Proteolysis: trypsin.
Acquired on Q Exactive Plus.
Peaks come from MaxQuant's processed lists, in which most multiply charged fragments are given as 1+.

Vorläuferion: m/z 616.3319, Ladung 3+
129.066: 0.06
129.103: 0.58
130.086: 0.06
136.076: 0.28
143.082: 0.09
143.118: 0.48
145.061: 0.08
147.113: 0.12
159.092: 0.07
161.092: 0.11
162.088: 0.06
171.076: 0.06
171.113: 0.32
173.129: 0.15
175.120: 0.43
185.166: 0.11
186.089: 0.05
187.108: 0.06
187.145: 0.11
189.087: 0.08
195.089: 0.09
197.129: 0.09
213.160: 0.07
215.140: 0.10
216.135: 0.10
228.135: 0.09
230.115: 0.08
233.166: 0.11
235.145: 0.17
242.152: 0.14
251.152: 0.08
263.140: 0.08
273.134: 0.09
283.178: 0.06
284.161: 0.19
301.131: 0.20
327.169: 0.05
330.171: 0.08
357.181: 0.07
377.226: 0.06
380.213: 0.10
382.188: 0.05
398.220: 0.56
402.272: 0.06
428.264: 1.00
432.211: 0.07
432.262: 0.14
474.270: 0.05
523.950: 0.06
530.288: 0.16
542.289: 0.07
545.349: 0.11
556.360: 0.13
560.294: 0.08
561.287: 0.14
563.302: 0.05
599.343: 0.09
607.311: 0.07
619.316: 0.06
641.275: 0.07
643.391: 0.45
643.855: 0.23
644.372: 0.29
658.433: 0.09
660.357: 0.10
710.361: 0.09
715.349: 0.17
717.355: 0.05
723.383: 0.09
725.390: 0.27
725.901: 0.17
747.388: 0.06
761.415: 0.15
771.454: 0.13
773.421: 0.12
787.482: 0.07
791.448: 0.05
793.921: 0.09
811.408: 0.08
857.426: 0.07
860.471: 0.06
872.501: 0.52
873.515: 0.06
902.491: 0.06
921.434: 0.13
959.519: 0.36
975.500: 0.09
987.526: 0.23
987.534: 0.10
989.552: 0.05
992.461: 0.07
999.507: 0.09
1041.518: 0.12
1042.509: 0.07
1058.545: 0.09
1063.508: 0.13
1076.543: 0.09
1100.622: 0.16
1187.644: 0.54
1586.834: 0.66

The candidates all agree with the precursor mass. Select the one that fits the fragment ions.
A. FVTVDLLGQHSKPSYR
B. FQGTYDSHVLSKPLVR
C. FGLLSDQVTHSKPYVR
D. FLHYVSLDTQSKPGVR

Option D, FLHYVSLDTQSKPGVR. Matched b and y ions per candidate: 2 for A, 1 for B, 3 for C and 21 for D.

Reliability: 0.99
Annotated peaks: 175.12 y1 | 428.26 y4 | 556.36 y5 | 643.39 y6 | 771.45 y7 | 872.50 y8 | 987.53 y9 | 1100.62 y10 | 1187.64 y11 | 643.86 y12(2+) | 725.39 y13(2+) | 1586.83 y14 | 793.92 y14(2+) | 398.22 b3 | 561.29 b4 | 660.36 b5 | 747.39 b6 | 860.47 b7 | 975.50 b8 | 1076.54 b9 | 710.36 b12(2+) | 377.23 y7-H2O(2+) | 542.29 y10-NH3(2+) | 380.21 b3-H2O | 1058.55 b9-H2O | 233.17 a2 | 187.11 internal VS | 216.14 internal SK | 230.12 internal TQ | 235.15 internal YV-CO | 251.15 internal LH | 263.14 internal YV | 273.13 internal HY-CO | 283.18 internal KPG | 301.13 internal HY | 330.17 internal LDT | 136.08 imm. Y | 725.90 y13(2+) M+1 | 873.52 y8 M+1